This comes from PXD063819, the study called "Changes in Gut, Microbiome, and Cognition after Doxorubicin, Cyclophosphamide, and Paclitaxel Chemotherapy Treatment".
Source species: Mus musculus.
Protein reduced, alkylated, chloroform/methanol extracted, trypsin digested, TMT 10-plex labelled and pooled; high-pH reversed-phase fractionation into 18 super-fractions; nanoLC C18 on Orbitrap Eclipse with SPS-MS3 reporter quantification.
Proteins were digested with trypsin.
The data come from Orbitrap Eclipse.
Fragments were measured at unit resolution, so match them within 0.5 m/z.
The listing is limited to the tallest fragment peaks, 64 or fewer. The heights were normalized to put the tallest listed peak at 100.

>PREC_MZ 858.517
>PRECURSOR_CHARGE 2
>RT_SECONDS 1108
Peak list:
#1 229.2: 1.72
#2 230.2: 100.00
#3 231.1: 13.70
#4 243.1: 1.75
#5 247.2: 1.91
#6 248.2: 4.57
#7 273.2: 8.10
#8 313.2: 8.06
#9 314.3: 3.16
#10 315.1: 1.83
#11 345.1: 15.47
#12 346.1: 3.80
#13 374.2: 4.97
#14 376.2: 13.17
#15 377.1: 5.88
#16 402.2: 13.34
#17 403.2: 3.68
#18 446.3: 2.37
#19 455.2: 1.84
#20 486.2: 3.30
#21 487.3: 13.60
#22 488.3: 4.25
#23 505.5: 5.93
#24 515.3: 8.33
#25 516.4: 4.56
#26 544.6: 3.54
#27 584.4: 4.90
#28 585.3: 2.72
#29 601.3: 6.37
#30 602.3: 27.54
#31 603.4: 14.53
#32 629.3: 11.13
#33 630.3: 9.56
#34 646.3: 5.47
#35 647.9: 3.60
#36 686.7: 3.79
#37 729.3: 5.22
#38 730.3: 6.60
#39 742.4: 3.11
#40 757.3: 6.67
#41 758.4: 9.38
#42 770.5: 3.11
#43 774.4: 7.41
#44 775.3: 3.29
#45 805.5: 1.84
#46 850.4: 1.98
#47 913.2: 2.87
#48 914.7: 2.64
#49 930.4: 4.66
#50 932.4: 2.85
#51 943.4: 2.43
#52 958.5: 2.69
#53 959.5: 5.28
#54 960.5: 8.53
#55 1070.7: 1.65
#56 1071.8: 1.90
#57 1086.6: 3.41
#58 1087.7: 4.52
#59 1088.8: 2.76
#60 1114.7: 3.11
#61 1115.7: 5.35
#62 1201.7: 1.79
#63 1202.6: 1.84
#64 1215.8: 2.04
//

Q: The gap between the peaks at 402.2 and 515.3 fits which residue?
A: A difference of 113.1 is observed; it matches leucine or isoleucine (L/I), residue mass 113.1.

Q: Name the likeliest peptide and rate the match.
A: [+229.1629]-DGLNQK[+229.1629]PEK[+229.1629]
Probability correct: 99%

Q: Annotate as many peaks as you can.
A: b1 at 345.1 | a2 at 374.2 | y1 at 376.2 | b2 at 402.2 | b2 isotope at 403.2 | a3 or y2-H2O at 487.3 | b3 at 515.3 | y3 at 602.3 | y3 isotope at 603.4 | b4 at 629.3 | b5 at 757.3 | y4 at 959.5 | a6 at 1086.6 | y5 at 1087.7 | y5 isotope at 1088.8